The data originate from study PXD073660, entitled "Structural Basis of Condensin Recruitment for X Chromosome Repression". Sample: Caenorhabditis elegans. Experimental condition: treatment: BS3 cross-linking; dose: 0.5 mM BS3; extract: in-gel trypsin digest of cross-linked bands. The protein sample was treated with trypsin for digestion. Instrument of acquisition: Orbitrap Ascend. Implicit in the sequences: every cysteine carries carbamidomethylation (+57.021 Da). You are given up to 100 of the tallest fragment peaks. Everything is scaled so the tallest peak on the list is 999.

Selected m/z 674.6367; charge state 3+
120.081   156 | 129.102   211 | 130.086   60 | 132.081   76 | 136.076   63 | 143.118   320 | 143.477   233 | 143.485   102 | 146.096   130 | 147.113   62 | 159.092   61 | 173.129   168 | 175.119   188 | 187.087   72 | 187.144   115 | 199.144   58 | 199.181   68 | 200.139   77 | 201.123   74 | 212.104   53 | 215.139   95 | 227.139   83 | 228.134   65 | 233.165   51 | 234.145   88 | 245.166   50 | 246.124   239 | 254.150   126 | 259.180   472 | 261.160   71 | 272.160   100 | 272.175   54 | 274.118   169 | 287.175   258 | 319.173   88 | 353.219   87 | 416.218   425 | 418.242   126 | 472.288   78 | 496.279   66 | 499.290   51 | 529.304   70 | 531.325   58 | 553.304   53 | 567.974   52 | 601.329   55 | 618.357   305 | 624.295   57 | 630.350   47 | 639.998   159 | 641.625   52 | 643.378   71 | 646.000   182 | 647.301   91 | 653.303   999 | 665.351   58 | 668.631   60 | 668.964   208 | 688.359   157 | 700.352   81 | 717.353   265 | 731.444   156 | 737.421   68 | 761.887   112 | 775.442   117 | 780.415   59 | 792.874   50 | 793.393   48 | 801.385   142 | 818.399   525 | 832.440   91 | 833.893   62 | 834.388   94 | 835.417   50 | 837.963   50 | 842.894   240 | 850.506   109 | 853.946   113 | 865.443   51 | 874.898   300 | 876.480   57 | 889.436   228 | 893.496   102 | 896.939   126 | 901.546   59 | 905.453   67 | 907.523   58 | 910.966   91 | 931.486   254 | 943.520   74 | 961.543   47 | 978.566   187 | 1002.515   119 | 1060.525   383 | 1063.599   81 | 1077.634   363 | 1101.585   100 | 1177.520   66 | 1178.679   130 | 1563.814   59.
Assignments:
175.119	y1
272.175	y2
472.288	y4
601.329	y5
688.359	y6
889.436	y8
1002.515	y9
1101.585	y10
801.385	y14++
874.898	y15++
274.118	b2
228.134	y4-NH3++
792.874	y14-NH3++
842.894	y15-CH4SO++
246.124	a2
653.303	prec-CH4SO+++
668.631	prec-H2O+++
668.964	prec-NH3+++
120.081	imm. F
159.092	imm. W
Candidate sequences: {"SWM(ox)SDFIVLNSSESLPR plus a calcium ion in place of two protons (+37.947 Da), site not determined": "90%"}
Protein's organism: Caenorhabditis elegans